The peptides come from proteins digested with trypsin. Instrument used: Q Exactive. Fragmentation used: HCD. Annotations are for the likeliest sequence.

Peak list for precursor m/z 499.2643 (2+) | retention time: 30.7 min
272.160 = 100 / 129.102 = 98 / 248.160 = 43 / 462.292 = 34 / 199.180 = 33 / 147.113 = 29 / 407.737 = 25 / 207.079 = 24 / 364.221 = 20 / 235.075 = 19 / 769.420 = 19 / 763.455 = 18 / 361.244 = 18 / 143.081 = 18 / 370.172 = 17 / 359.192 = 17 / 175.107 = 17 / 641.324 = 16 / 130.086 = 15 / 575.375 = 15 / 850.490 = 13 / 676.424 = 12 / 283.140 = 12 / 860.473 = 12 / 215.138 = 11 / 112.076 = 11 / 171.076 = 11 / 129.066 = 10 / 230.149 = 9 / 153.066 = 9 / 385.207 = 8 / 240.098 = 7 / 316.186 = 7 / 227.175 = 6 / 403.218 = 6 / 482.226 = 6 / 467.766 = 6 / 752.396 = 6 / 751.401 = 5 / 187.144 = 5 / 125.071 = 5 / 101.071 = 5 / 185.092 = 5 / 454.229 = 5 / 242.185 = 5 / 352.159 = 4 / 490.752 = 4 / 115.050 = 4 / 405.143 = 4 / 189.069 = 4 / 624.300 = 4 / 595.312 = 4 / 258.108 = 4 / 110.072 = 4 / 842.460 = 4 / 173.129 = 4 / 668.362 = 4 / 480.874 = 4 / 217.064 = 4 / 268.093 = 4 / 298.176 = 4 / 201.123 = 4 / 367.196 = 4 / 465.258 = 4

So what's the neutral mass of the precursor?
A neutral mass of 996.514 Da follows from (m/z − 1.00728) × 2.

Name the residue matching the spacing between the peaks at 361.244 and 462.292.
The two peaks differ by 101.048; this matches threonine (T), residue mass 101.048.

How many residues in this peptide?
Its length is 9 residues.

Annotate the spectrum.
ion	m/z
y1 +K	147.113
y2 +T	248.160
y3 +L	361.244
y4 +T	462.292
y5 +L	575.375
y6 +T	676.424
y7 +S	763.455
y8 +S	850.490
b2 +M[Oxidation]S	235.075
y1-H2O	129.102
y1-NH3	130.086
y2-H2O	230.149
b2-CH4SO	171.076
b2-H2O	217.064
b3-CH4SO	258.108
b4-H2O	405.143
a2	207.079
precursor-NH3 2+	490.752
internal-TLT-H2O	298.176
internal-TLT	316.186
internal-STLT	403.218

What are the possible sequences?
1) M[Oxidation]SSTLTLTK (99%)

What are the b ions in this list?
b2.